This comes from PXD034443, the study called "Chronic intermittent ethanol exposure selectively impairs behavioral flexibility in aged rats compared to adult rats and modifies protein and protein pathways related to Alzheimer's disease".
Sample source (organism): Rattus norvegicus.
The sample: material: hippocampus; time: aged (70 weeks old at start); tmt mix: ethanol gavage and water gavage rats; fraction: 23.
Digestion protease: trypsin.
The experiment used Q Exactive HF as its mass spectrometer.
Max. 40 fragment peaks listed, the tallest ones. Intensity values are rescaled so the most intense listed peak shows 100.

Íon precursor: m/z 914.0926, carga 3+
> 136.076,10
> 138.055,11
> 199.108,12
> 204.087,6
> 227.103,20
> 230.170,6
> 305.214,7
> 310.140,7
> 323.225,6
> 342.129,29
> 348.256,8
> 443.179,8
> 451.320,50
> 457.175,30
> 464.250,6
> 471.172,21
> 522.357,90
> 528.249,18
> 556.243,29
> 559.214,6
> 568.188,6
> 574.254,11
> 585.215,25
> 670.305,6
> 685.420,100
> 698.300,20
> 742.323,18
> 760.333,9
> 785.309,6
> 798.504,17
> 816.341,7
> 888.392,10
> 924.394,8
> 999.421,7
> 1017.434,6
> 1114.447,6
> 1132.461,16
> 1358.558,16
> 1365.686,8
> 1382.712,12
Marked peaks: 451.32: y1; 522.36: y2; 685.42: y3; 798.50: y4; 1382.71: y9; 227.10: b2; 574.25: b5; 760.33: b6; 888.39: b7; 1017.43: b8; 1132.46: b9; 1358.56: b11; 1365.69: y9-17; 310.14: b3-18; 457.18: b4-18; 556.24: b5-18; 742.32: b6-18; 999.42: b8-18; 1114.45: b9-18; 199.11: a2; 342.13: int. EDP; 471.17: int. EDPE; 559.21: int. WQED; 585.22: int. PEDEN; 698.30: int. PEDENL; 136.08: Imm-Y; 305.21: intact tag
ID: EPTM[Oxidation]VWQEDPEPEDENLYAK[TMTpro] (98%)
Chemical formula: C114[13C]7H179N25[15N]2O43S
Matched intensity: 85%
Bonds covered: 11 of 19
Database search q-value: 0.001
Source protein: NADH dehydrogenase [ubiquinone] 1 beta subcomplex subunit 11, mitochondrial (Ndufb11, A6JZT7)
Taxon: Rattus norvegicus
Neutral mass: 2739.256 Da
Stretches of unproven order: E1-P2, T3-V5, P10-E11, P12-N16